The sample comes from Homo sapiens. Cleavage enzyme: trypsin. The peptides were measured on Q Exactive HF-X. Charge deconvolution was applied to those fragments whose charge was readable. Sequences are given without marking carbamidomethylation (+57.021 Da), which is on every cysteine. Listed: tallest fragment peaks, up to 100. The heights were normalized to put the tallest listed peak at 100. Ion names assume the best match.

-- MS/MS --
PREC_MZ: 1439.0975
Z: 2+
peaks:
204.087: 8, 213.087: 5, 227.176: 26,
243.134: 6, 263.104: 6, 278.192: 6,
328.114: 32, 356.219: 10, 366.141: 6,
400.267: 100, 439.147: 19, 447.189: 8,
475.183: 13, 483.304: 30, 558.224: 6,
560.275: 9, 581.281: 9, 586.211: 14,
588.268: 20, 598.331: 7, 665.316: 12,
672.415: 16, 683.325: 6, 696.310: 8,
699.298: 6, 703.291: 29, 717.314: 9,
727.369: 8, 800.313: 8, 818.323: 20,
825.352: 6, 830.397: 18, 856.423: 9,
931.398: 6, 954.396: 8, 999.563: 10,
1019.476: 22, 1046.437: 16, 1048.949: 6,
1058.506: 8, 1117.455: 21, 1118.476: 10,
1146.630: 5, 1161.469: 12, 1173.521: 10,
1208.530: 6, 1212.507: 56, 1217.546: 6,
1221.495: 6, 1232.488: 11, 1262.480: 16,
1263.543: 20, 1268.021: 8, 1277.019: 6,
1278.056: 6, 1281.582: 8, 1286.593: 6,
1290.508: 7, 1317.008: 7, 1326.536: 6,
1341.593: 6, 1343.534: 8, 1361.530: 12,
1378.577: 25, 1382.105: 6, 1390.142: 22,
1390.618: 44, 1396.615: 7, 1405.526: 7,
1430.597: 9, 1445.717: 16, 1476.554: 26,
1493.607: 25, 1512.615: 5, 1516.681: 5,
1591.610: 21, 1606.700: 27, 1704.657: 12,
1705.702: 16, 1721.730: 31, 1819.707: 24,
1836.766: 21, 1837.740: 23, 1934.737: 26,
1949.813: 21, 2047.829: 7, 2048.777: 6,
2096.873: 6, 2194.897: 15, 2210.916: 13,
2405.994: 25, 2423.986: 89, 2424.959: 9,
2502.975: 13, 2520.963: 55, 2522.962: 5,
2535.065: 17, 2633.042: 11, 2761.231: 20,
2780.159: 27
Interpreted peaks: int(PD) 213.087, b2 227.176, int(LE) 243.134, int(DF) 263.104, int(PDD) 328.114, b3 356.219, y3 400.267, int(PDDF) 475.183, y4-98 483.304, y4 581.281, int(PDDFL) 588.268, y5-98 598.331, b6-18 665.316, b6 683.325, y5 696.310, int(PDDFLD) 703.291, y6-98 727.369, y6 825.352, b7 830.397, y7-98 856.423, y7 954.396, y8-98 1019.476, y17-98^2+ 1048.949, b9 1058.506, y8 1117.455, b10 1173.521, y20-98^2+ 1212.507, y9 1232.488, y10-98 1263.543, y21-98^2+ 1277.019, y21-18^2+ 1317.008, y10-18 1343.534, y10 1361.530, y11-98 1378.577, parent-17^2+ 1430.597, y11 1476.554, y12-98 1493.607, b13 1516.681, y12 1591.610, y13-98 1606.700, y13 1704.657, y14-98 1721.730, y14 1819.707, y15-98 1836.766, y15 1934.737, y16-98 1949.813, y16 2047.829, y17-98 2096.873, y17 2194.897, y20-98 2423.986, y19 2424.959, y21-18 2633.042
Proposed peptide: ILEPDDFLDDLDDEDYEEDT(ph)PKR (99%)
PTMs: phosphorylation on T20 | Calculated mass: 2876.1801 Da | Precursor error: +0.1 ppm | Bonds covered: 18 of 22 | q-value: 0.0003 | Species: Homo sapiens | Observed mass: 2876.180 Da | Stretches of unproven order: P21-R23